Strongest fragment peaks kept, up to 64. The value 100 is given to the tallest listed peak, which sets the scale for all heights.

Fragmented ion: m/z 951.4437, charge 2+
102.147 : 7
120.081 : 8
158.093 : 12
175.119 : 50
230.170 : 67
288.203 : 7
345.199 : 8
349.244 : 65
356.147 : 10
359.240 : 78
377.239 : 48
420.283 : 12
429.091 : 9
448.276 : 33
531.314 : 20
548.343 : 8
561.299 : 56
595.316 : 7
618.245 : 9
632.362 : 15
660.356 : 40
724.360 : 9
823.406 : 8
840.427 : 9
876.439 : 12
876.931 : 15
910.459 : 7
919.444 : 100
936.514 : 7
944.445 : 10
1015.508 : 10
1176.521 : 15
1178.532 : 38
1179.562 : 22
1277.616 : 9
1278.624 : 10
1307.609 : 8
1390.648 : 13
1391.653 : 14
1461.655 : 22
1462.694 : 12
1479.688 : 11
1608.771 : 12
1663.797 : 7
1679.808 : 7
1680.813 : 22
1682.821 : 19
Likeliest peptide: [+229.1629]-FAM[+15.9949]EPEEFDSDALR (99%)
PTMs: a TMT 6/10/11-plex tag on the N-terminus and oxidation on M3
Molecular formula: C80[13C]4H125N18[15N]O29S
Backbone bonds with an ion: 8 of 13
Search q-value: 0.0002
Protein match: Protein disulfide-isomerase A4 (Pdia4, A6K0C9)
Residues: 484-497
Protein's organism: Rattus norvegicus
Stretches of unproven order: P5-D9, S10-D11
Fragment annotation: 175.119: y1 +R | 288.203: y2 +L | 359.240: y3 +A | 561.299: y5 +SD | 1178.532: y10 | 377.239: b1 +[+229.1629]-F | 448.276: b2 +A | 595.316: b3 +M[+15.9949] | 724.360: b4 +E | 158.093: y1-NH3 | 1461.655: y13-CH4SO | 531.314: b3-CH4SO | 660.356: b4-CH4SO | 349.244: a1 | 420.283: a2 | 919.444: parent-CH4SO 2+ | 356.147: int. EPE | 618.245: int. PEEFD | 120.081: Imm-F | 230.170: cleaved tag

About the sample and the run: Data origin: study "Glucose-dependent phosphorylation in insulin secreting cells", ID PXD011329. Species sampled: Rattus norvegicus. The sample: strain: INS-1E; material: cell lysate; medium: Krebs-Ringer bicarbonate HEPES buffer; multiplexed conditions: high glucose 16.7 mM and low glucose 2.5 mM at 5, 30 and 60 min. The protease used was trypsin. The instrument used was LTQ Orbitrap Elite.